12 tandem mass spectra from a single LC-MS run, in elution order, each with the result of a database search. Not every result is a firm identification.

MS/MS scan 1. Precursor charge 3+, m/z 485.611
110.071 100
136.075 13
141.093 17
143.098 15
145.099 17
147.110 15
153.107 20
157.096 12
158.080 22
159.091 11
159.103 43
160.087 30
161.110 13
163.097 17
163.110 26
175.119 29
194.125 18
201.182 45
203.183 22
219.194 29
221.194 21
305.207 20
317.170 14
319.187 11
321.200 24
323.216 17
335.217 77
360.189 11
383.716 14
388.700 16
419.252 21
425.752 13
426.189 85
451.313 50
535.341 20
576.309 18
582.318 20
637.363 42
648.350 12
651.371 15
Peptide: [+304.2054]-NYHGIDK[+304.2054]
Confidence in the match: 65%
Other candidates: something unlisted - 35%
Marked peaks:
110.071 → imm(H)
451.313 → y1
419.252 → b1
582.318 → b2
305.207 → intact tag
388.700 → b4(2+)
136.075 → imm(Y)
360.189 → b3(2+)

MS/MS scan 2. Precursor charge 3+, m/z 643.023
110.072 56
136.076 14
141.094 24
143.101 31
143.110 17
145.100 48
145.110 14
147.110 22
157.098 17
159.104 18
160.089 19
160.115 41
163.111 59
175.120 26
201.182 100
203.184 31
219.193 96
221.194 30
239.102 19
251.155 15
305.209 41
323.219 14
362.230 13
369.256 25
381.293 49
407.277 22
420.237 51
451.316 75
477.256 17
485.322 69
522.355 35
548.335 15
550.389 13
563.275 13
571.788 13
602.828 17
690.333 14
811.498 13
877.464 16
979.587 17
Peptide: [+304.2054]-DIHTNQEYAVK[+304.2054] as its M+1 isotope
Confidence in the match: 55%
Other candidates: something unlisted - 45%
Marked peaks:
451.316 → y1
110.072 → imm(H)
420.237 → b1
136.076 → imm(Y)
571.788 → b7(2+)
550.389 → y2
563.275 → b7-NH3(2+)

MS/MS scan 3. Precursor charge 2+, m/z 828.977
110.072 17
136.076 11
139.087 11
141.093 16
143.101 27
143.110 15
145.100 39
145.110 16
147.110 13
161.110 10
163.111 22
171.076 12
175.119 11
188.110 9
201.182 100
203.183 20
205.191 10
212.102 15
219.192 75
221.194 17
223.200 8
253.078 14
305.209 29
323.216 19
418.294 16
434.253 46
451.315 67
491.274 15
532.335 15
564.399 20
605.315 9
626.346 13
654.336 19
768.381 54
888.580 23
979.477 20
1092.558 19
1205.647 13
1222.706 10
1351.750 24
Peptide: [+304.2054]-EGYNPNIIK[+304.2054] as its M+1 isotope
Confidence in the match: 99%
Other candidates: -
Monoisotopic mass: 1654.9504 Da
Marked peaks:
451.315 → y1
768.381 → b4
434.253 → b1
305.209 → intact tag
888.580 → y5
979.477 → b6
564.399 → y2
654.336 → b3
1092.558 → b7
491.274 → b2
1205.647 → b8
626.346 → a3
136.076 → imm(Y)
1222.706 → y8

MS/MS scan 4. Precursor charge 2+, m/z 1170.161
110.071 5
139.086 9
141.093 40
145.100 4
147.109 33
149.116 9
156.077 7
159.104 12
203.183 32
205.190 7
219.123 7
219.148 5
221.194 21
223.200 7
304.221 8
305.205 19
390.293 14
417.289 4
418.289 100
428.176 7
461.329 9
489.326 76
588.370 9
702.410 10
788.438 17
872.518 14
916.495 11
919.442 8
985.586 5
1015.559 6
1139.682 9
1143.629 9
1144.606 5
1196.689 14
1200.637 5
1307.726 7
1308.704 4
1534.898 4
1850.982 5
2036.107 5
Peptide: [+304.2054]-LAPSDQVQGPGIGINK[+304.2054]H
Confidence in the match: 99%
Other candidates: -
Monoisotopic mass: 2338.3219 Da
Marked peaks:
418.289 → b1
489.326 → b2
788.438 → b5
872.518 → y5
1196.689 → y9
390.293 → a1
916.495 → b6
702.410 → y3
461.329 → a2
588.370 → y2
1139.682 → y8
1143.629 → b8
1307.726 → y10-NH3
428.176 → internal PSDQ
156.077 → y1
1015.559 → b7
110.071 → imm(H)
985.586 → y6
1200.637 → b9
1850.982 → y15

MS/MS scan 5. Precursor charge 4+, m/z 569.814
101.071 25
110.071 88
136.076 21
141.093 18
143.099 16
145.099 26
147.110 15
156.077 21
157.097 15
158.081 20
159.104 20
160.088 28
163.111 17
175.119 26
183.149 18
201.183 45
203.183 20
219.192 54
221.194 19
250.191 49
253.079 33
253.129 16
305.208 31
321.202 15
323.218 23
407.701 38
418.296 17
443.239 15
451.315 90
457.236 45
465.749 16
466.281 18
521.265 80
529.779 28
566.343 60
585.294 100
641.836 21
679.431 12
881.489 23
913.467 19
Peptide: [+304.2054]-EHDQVQQLIN[+0.9840]SIDK[+304.2054]
Confidence in the match: 85%
Other candidates: something unlisted - 15%
Monoisotopic mass: 2275.2269 Da
Marked peaks:
585.294 → b7(2+)
451.315 → y1
110.071 → imm(H)
521.265 → b6(2+)
566.343 → y2
457.236 → b5(2+)
407.701 → b4(2+)
101.071 → imm(Q)
881.489 → y5
641.836 → b8(2+)
913.467 → b5
679.431 → y3

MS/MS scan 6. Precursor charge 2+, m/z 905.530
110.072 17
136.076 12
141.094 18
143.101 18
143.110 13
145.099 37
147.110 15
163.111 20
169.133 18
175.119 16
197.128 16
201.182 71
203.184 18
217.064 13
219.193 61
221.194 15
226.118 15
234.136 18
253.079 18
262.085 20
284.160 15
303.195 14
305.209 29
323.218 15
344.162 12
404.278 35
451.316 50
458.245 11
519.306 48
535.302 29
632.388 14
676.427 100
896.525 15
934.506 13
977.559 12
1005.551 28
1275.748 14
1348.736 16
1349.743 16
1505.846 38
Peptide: no confident match

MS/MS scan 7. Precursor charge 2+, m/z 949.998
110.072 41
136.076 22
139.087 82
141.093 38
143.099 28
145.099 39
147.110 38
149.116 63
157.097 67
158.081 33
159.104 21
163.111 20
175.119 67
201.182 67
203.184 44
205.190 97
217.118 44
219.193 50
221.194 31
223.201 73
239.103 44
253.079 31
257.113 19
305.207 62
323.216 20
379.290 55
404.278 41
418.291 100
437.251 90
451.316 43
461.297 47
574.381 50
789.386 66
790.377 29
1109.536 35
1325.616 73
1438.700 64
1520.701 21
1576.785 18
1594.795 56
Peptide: [+304.2054]-RISEGAAMQVDYVR
Confidence in the match: 75%
Other candidates: something unlisted - 25%
Marked peaks:
437.251 → y3
1325.616 → y12
175.119 → y1
1438.700 → y13
1109.536 → y10
136.076 → imm(Y)

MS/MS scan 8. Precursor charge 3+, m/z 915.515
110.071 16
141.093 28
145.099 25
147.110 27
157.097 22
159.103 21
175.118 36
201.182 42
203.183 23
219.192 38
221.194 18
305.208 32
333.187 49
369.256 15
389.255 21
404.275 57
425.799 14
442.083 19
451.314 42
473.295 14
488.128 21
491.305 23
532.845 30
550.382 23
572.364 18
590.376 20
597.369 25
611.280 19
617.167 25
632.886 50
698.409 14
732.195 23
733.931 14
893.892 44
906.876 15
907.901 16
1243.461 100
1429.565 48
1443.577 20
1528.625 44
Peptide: [+304.2054]-K[+304.2054]LVDEAMAQNNEELVK[+304.2054] as its M+1 isotope
Confidence in the match: 35%
Other candidates: [+304.2054]-K[+304.2054]LVDEAMAQNN[+0.9840]EELVK[+304.2054] - 25%; [+304.2054]-K[+304.2054]LVDEAMAQN[+0.9840]NEELVK[+304.2054] - 20%; [+304.2054]-K[+304.2054]LVDEAMAQ[+0.9840]NNEELVK[+304.2054] - 5%
Marked peaks under the best match:
632.886 → b6(2+)
451.314 → y1
305.208 → intact tag
532.845 → b4(2+)
597.369 → b5(2+)
550.382 → y2
369.256 → b1(2+)
698.409 → b7(2+)
733.931 → b8(2+)
425.799 → b2(2+)

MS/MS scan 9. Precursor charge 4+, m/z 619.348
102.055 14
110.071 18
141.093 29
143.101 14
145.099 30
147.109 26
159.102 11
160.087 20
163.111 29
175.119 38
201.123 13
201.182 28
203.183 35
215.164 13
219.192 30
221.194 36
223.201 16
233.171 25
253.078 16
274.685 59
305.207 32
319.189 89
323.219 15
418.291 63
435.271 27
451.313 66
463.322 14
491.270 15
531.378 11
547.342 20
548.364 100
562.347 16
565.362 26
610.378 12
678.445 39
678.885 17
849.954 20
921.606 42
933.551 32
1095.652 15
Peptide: [+304.2054]-Q[+0.9840]GLGK[+304.2054]FDVEDIDPK[+304.2054]
Confidence in the match: 65%
Other candidates: something unlisted - 35%
Marked peaks:
548.364 → y2
451.313 → y1
274.685 → y2(2+)
305.207 → intact tag
849.954 → b10(2+)
547.342 → b5(2+)
491.270 → b2
102.055 → imm(E)

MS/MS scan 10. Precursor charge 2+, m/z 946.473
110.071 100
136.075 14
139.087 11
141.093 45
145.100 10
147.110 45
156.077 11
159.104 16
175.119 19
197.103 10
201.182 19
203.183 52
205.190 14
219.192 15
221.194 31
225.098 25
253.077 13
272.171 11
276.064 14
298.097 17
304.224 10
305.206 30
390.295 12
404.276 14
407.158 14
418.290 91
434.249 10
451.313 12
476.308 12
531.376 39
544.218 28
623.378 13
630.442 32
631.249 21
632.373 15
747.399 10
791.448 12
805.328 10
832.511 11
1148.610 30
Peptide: [+304.2054]-LLVSDNSDISHC[+57.0215]DL
Confidence in the match: 99%
Other candidates: -
Monoisotopic mass: 1890.9300 Da
Marked peaks:
110.071 → imm(H)
418.290 → b1
531.376 → b2
630.442 → b3
1148.610 → b8
544.218 → y4
225.098 → internal SH
631.249 → y5
298.097 → internal HC[+57.0215]
276.064 → internal C[+57.0215]D
407.158 → y3
390.295 → a1
832.511 → b5
197.103 → internal SH-CO

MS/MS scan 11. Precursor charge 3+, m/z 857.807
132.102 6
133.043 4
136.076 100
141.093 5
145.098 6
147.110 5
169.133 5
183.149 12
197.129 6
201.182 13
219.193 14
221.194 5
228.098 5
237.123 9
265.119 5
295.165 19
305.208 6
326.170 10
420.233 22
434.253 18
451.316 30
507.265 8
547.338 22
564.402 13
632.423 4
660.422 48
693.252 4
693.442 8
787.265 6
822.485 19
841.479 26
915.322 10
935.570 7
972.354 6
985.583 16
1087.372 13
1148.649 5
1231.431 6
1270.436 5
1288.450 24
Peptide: [+304.2054]-EILPVEYGGTN[+0.9840]GTIEEIK[+304.2054]
Confidence in the match: 70%
Other candidates: [+304.2054]-EILPVEYGGTNGTIEEIK[+304.2054] as its M+1 isotope - 20%
Marked peaks under the best match:
136.076 → imm(Y)
660.422 → b3
451.316 → y1
547.338 → b2
822.485 → y4
434.253 → b1
985.583 → b6
564.402 → y2
326.170 → internal PVE
693.442 → y3
935.570 → y5
197.129 → internal PV
169.133 → internal PV-CO
1148.649 → b7
632.423 → a3

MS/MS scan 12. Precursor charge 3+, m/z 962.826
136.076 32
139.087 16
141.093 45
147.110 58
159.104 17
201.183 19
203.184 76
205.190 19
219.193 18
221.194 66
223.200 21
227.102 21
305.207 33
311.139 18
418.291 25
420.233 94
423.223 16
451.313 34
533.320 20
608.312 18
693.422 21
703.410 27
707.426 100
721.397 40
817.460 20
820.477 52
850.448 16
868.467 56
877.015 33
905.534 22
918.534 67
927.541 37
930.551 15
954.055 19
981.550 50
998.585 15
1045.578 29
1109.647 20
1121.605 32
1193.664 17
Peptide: [+304.2054]-LDGINIDYEDAIEPNTTEQK[+304.2054]
Confidence in the match: 75%
Other candidates: something unlisted - 25%
Marked peaks:
451.313 → y1
1121.605 → y7
136.076 → imm(Y)
1045.578 → b7
418.291 → b1
533.320 → b2
817.460 → b5
930.551 → b6

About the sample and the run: The analysed material came from Penaeus vannamei. Sample conditions: material: hepatopancreas; treatment: white spot syndrome virus infection; time: 12 h post infection. The digest was prepared with trypsin. Data were collected on Q Exactive HF.